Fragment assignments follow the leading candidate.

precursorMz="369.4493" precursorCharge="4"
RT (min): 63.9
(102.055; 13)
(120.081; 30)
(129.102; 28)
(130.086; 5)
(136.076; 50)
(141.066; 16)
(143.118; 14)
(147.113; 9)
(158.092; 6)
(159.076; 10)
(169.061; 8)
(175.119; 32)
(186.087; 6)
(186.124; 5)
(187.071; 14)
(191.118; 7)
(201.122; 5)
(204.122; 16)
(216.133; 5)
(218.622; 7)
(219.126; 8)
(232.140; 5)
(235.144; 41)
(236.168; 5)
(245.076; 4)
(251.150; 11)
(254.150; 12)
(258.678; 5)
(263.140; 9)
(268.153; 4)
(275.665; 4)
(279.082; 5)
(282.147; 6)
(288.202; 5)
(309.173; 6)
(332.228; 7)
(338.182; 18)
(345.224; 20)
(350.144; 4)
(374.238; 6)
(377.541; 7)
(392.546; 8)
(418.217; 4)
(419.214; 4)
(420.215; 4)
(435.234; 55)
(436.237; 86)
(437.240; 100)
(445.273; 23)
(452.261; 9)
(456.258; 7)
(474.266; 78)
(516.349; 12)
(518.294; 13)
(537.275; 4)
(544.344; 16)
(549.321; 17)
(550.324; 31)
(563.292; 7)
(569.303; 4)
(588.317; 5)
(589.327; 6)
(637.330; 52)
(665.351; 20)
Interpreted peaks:
m/z 147.113: y1 +K
m/z 332.228: y2 +K[Carbamidomethyl]
m/z 516.349: y4 +AL
m/z 258.678: y4^2+
m/z 588.317: y10^2+
m/z 392.546: y10^3+
m/z 187.071: b2 +EG
m/z 129.102: y1-18
m/z 130.086: y1-17
m/z 169.061: b2-18
m/z 282.147: b3-18
m/z 102.055: a1
m/z 159.076: a2
First choice: EGISKDEAEALK[Carbamidomethyl]K
Probability: 40%
Alternatives: n/a
Neutral mass: 1473.768 Da

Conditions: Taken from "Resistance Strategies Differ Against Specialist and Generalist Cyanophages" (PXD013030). Sample details: organism: Synechococcus; treatment: cyanophage infection. The digestion used trypsin. Fragmentation was carried out by HCD, with Q Exactive as the instrument.